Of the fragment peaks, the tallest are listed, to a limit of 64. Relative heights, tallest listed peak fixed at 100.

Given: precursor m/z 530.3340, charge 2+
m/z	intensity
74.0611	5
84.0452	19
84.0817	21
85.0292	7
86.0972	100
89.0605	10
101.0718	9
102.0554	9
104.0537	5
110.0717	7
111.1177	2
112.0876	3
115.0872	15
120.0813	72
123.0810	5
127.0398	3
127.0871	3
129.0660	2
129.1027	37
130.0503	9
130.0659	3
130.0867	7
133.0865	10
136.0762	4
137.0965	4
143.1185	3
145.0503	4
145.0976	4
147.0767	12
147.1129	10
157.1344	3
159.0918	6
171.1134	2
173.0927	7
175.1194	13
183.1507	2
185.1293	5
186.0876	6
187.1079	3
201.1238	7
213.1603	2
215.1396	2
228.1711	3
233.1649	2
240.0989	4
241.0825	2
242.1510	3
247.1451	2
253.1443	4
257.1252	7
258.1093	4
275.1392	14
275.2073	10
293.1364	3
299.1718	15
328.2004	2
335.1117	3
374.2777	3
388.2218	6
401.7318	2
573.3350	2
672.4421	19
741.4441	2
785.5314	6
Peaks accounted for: Imm-Q-NH3 = 84.05, Imm-K-NH3 = 84.08, Imm-L/I = 86.10, Imm-Q = 101.07, Imm-F = 120.08, y1-H2O = 129.10, y1-NH3 = 130.09, internal LG-CO = 143.12, y1 = 147.11, internal LG = 171.11, internal GQ = 186.09, internal LV = 213.16, internal VK = 228.17, internal QL = 242.15, a2 = 247.15, b2-H2O = 257.13, b2 = 275.14, y2 = 275.21, internal LGQ = 299.17, y3 = 374.28, b3 = 388.22, y6 = 672.44, y7 = 785.53
Sequences that fit: {"[+27.9949]-VFLGQLVKK": "85%", "anything else": "15%"}
PTMs: formylation on the N-terminus
Molecular formula: C51H86N12O12
Precursor mass error: +4.4 ppm
Matched intensity: 64%
Bond coverage: 5 of 8
Protein's organism: Nitrospira moscoviensis
Neutral mass: 1058.653 Da
Order not shown by the fragments: V1-F2, G4-L6

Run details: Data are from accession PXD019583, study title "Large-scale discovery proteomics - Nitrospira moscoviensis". Sample: Nitrospira moscoviensis. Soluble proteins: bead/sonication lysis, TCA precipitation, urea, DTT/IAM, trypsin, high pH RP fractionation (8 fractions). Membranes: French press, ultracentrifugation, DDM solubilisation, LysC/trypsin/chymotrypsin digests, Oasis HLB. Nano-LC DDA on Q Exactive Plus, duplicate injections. The sample: strain: M-1; genome: NZ_CP011801.1; material: cells; medium: NOB mineral salts medium with nitrite; setting: membrane bioreactor, steady state; extract: membrane protein fraction (DDM solubilised). The proteins had been digested by trypsin.